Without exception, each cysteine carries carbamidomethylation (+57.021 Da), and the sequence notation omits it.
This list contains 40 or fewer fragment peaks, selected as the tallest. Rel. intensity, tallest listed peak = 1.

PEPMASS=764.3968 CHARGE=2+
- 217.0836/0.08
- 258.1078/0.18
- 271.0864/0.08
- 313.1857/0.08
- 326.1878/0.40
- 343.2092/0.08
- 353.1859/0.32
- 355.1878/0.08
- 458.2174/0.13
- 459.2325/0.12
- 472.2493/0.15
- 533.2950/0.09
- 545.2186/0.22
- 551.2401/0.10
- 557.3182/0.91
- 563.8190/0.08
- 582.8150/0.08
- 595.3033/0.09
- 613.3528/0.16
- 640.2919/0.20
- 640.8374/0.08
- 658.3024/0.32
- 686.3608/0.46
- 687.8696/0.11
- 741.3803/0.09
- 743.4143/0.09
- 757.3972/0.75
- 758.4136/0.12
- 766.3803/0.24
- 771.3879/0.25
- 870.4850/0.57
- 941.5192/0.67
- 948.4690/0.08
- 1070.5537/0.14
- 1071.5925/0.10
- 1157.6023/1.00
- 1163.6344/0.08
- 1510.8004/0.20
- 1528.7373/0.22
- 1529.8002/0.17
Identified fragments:
  217.0836 int(SE)
  258.1078 b(3)
  557.3182 y(4)
  640.2919 b(7)-18
  658.3024 b(7)
  686.3608 y(5)
  757.3972 y(6)
  771.3879 b(8)
  870.4850 y(7)
  941.5192 y(8)
  1070.5537 y(9)
  1157.6023 y(10)
Proposed peptide: EAGLSEAIAEPVWR
Confidence: very strong, 99%
Mods: none
Calculated mass: 1526.7729 Da
Error: +4.0 ppm
Explained intensity: 59%
Cleavages seen: 8 of 13
Source protein: chorismate mutase (CCNA_01173, A0A0H3C6N4)
Location: 77-90
Stretches of unproven order: E1-G3, P11-R14

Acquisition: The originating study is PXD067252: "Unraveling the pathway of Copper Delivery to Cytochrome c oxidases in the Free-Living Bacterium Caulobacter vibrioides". Origin (species): Caulobacter vibrioides NA1000. Conditions of this sample: strain: NA1000; material: whole cells. The proteins were cleaved with trypsin. Analysis was carried out on timsTOF Pro.